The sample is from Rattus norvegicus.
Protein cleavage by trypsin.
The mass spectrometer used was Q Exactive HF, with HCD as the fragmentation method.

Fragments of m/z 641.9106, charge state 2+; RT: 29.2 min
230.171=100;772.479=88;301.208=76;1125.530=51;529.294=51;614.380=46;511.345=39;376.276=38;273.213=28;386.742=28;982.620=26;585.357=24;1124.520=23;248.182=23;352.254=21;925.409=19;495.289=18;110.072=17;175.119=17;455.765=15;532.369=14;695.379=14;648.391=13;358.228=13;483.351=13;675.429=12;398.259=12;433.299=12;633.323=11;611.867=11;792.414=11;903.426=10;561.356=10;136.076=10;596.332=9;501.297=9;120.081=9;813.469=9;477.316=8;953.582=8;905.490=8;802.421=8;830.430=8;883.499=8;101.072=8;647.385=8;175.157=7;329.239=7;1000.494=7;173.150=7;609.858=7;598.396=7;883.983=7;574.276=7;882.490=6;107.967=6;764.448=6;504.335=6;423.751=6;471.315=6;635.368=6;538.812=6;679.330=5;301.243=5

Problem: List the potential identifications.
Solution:
#1 [TMT6plex]-APIPPTTK[TMT6plex]	99%

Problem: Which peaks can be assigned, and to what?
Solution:
230.17,whole tag
273.21,a1
301.21,b1
376.28,y1
386.74,y5^2+
398.26,b2
483.35,a3
511.35,b3
675.43,y4
772.48,y5
982.62,y7
Further peaks fit a co-eluting peptide: [TMT6plex]-M[Oxidation]SQSIIVSGESGAGK[TMT6plex]/3 at m/z 642.35, with y2 433.30, y3 504.34, y4 561.36, y5 648.39, b4 679.33, b5 792.41